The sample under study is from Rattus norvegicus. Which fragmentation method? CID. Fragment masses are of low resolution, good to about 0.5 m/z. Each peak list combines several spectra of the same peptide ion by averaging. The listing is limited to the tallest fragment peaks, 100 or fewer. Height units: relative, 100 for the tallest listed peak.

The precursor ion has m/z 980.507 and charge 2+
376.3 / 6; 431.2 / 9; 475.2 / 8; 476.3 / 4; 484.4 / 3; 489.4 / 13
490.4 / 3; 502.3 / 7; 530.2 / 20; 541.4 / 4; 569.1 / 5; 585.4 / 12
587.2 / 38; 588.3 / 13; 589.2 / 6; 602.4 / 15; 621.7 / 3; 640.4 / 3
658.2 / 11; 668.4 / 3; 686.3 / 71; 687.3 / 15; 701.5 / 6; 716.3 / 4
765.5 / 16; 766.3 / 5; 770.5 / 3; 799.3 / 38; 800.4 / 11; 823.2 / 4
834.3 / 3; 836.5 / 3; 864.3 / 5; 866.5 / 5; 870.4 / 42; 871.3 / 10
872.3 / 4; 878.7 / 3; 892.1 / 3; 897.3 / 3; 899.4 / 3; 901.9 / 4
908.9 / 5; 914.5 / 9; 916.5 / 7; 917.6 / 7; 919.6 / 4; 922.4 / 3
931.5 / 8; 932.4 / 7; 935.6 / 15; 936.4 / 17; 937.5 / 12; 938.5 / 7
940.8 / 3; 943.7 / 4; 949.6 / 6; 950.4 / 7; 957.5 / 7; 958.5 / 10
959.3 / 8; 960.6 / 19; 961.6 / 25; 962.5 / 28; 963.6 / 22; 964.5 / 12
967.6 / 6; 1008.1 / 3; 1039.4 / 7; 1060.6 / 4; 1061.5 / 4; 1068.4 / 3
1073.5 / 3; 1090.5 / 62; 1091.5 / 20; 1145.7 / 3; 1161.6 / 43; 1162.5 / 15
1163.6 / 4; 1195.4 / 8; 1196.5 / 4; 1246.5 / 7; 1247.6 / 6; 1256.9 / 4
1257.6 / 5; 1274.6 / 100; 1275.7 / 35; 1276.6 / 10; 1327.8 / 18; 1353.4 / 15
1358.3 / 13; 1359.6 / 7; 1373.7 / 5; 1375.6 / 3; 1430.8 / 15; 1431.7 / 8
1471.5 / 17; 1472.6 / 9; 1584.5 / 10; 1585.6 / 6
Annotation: 376.3 is y3, 489.4 is y4, 602.4 is y5, 1090.5 is y9, 1161.6 is y10, 1274.6 is y11, 1373.7 is y12, 1430.8 is y13, 431.2 is b4, 530.2 is b5, 587.2 is b6, 686.3 is b7, 799.3 is b8, 870.4 is b9, 1471.5 is b14, 585.4 is y5-NH3, 958.5 is y8-NH3, 1073.5 is y9-NH3, 1257.6 is y11-NH3, 569.1 is b6-H2O, 668.4 is b7-H2O, 502.3 is a5, 658.2 is a7, 765.5 is y6 or y14++, 490.4 is y4 M+1, 588.3 is b6 M+1, 687.3 is b7 M+1, 800.4 is b8 M+1, 871.3 is b9 M+1, 1091.5 is y9 M+1, 1162.5 is y10 M+1, 1275.7 is y11 M+1, 1431.7 is y13 M+1, 1472.6 is b14 M+1
Sequences that fit:
1. E[-18.0106]GFDVGVIADPLYILDNK - confident
Elemental formula: C91H138N20O28
Calculated mass: 1958.9989 Da
Intensity explained: 60%
Organism: Rattus norvegicus